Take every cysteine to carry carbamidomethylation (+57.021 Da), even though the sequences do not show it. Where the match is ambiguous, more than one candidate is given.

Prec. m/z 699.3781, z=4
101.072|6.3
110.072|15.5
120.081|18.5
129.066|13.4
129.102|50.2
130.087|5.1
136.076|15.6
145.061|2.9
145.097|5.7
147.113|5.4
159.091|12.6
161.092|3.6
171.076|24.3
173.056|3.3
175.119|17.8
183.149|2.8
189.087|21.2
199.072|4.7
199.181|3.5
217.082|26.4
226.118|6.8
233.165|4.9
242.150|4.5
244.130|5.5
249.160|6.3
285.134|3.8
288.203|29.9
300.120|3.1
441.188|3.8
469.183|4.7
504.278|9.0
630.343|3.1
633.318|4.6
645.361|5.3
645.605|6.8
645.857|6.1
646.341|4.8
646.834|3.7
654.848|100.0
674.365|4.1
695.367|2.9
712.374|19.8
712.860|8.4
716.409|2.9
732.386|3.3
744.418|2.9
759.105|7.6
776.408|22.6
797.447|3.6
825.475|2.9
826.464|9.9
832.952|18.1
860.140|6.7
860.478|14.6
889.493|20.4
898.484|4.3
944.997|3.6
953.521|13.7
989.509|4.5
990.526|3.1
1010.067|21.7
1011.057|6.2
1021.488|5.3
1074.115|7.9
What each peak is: y1 +R (175.119) | y2 +L (288.203) | y4 +SE (504.278) | y5 +E (633.318) | y6 +V (732.386) | y7 +K (860.478) | y10^2 +YRE (654.848) | y12^2 +KD (776.408) | y13^2 +I (832.952) | y14^2 +L (889.493) | y15^2 +Q (953.521) | y16^2 +L (1010.067) | y17^2 +K (1074.115) | y17^3 (716.409) | y18^3 +K (759.105) | y19^3 +D (797.447) | y20^3 +S (826.464) | y21^3 +T (860.140) | y21^4 (645.361) | y22^3 +D (898.484) | b2 +TD (217.082) | y4-17^2 (244.130) | y10-17^2 (646.341) | y15-17^2 (944.997) | b2-18 (199.072) | b3-18 (300.120) | a2 (189.087) | internal LQ (242.150) | Imm-Q (101.072) | Imm-Y (136.076)
Sequence: TDTSDKKLQLIKDYREKVESELR (prob. 0.99)
Elemental formula: C120H204N34O42; Calculated monoisotopic mass: 2793.4872 Da; Precursor mass error: -1.4 ppm; Share of listed intensity explained: 60%; Protein: 14-3-3 protein theta (YWHAQ, P27348); Position in protein: 69-91; Species: Homo sapiens; Measured neutral mass: 2793.483 Da; Residues whose order the peaks leave open: K12-D13, Y14-E16, S20-E21

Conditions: Sample organism: Homo sapiens. Experimental condition: material: peripheral blood mononuclear cells; treatment: untreated control; extract: cytoplasmic proteins; method: LC-MS/MS, Q Exactive. enzyme=trypsin. Dissociation method: HCD.